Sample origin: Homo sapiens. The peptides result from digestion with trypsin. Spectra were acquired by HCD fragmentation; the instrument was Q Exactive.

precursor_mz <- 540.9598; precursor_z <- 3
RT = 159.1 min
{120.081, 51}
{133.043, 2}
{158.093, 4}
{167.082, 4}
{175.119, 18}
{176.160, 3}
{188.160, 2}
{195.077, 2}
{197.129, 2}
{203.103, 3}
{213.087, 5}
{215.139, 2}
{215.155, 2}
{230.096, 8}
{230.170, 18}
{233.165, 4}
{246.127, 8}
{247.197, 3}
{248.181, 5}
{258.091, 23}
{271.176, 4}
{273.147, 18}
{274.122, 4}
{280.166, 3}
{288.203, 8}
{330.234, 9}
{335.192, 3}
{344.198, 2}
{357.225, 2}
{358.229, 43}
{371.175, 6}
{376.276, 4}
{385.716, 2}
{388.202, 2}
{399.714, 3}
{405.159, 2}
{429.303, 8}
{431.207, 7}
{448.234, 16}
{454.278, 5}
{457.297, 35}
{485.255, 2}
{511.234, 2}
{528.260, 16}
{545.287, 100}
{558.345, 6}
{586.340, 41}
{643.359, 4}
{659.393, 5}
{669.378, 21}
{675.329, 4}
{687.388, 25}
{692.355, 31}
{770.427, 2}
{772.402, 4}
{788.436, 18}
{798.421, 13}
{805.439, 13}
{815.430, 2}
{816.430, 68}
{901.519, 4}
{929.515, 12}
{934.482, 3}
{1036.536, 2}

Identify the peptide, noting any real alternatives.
{"[TMT6plex]-QVETELFPC[Carbamidomethyl]LR": "99%"}

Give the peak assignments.
545.287 [y4], 816.430 [b5], 120.081 [Imm-F], 358.229 [b1], 586.340 [b3], 457.297 [b2], 692.355 [y5], 687.388 [b4], 258.091 [internal PC[Carbamidomethyl]], 669.378 [b4-H2O], 273.147 [y4²⁺], 788.436 [a5], 230.170 [intact tag], 175.119 [y1], 448.234 [y3], 528.260 [y4-NH3], 805.439 [y6], 798.421 [b5-H2O], 929.515 [b6], 330.234 [a1], 246.127 [internal C[Carbamidomethyl]L-CO], 230.096 [internal PC[Carbamidomethyl]-CO], 429.303 [a2], 288.203 [y2], 431.207 [y3-NH3], 371.175 [internal PC[Carbamidomethyl]L], 558.345 [a3], 659.393 [a4], 274.122 [internal C[Carbamidomethyl]L], 901.519 [a6], 158.093 [y1-NH3], 675.329 [y5-NH3], 271.176 [y2-NH3], 934.482 [y7], 405.159 [internal FPC[Carbamidomethyl]], 133.043 [Imm-C(cam)]

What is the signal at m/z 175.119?
The identity of the m/z 175.119 peak is y1: the last residue (R), charge 1+.

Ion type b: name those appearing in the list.
b1, b2, b3, b4, b5 and b6.